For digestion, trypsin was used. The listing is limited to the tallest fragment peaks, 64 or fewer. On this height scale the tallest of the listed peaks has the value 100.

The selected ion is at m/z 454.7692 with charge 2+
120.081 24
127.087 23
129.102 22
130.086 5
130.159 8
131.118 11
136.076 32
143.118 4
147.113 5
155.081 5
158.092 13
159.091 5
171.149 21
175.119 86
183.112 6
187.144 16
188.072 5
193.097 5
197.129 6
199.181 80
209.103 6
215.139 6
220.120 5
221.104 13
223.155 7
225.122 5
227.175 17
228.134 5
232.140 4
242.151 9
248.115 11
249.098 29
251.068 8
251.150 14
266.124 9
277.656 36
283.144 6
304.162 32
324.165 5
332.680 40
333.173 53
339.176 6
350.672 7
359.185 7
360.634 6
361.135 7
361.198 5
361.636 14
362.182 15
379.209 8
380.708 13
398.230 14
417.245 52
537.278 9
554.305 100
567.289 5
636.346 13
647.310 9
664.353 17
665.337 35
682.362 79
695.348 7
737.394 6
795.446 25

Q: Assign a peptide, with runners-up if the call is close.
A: LLQHLER
Probability: 0.99

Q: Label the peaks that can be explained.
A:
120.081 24 n/a
127.087 23 n/a
129.102 22 n/a
130.086 5 n/a
130.159 8 n/a
131.118 11 n/a
136.076 32 n/a
143.118 4 n/a
147.113 5 n/a
155.081 5 n/a
158.092 13 y1-NH3
159.091 5 n/a
171.149 21 n/a
175.119 86 y1
183.112 6 n/a
187.144 16 n/a
188.072 5 n/a
193.097 5 n/a
197.129 6 n/a
199.181 80 a2
209.103 6 n/a
215.139 6 n/a
220.120 5 n/a
221.104 13 n/a
223.155 7 int(HL-CO)
225.122 5 n/a
227.175 17 b2
228.134 5 n/a
232.140 4 n/a
242.151 9 int(LQ)
248.115 11 n/a
249.098 29 n/a
251.068 8 n/a
251.150 14 int(HL)
266.124 9 int(QH)
277.656 36 y4²⁺
283.144 6 n/a
304.162 32 y2
324.165 5 n/a
332.680 40 y5-H2O²⁺
333.173 53 y5-NH3²⁺
339.176 6 n/a
350.672 7 n/a
359.185 7 n/a
360.634 6 n/a
361.135 7 n/a
361.198 5 n/a
361.636 14 n/a
362.182 15 n/a
379.209 8 int(LQH)
380.708 13 n/a
398.230 14 y6²⁺
417.245 52 y3
537.278 9 y4-NH3
554.305 100 y4
567.289 5 n/a
636.346 13 n/a
647.310 9 n/a
664.353 17 y5-H2O
665.337 35 y5-NH3
682.362 79 y5
695.348 7 n/a
737.394 6 n/a
795.446 25 y6

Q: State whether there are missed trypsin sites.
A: No missed sites.